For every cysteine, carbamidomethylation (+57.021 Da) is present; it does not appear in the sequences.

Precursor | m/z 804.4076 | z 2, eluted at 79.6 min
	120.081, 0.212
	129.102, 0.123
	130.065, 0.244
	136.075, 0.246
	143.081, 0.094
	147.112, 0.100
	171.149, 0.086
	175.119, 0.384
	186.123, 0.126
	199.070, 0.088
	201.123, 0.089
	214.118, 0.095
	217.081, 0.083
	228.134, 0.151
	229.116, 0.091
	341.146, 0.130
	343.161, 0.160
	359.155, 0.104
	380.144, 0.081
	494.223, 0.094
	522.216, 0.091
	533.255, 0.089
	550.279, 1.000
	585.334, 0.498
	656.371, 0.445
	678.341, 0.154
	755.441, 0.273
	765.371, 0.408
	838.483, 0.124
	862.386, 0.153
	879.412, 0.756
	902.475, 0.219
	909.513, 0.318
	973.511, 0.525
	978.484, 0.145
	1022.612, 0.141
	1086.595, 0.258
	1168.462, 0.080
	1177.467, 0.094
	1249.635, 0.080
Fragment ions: 136.08 imm Y, 143.08 b2, 175.12 y1, 341.15 b4-H2O, 359.16 b4, 380.14 int SEY, 494.22 a5, 522.22 b5, 585.33 y5, 656.37 y6, 755.44 y7, 902.48 y8, 909.51 y9-CH4SO, 973.51 y9, 1086.60 y10
Peptide matches:
#1 AASEYLAM(+15.99)VAPLAER | high, 99%
Modifications: oxidation on M8
Monoisotopic mass: 1606.8025 Da
Precursor mass error: -1.1 ppm
Share of listed intensity explained: 44%
Bond coverage: 9 of 14
Residues the ladder does not order: S3-E4, P11-E14

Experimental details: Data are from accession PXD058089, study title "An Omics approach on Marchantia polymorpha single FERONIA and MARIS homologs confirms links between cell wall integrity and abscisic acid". Source species: Marchantia polymorpha. Proteolysis: trypsin. Instrument used: Q Exactive Plus. Fragmentation used: HCD.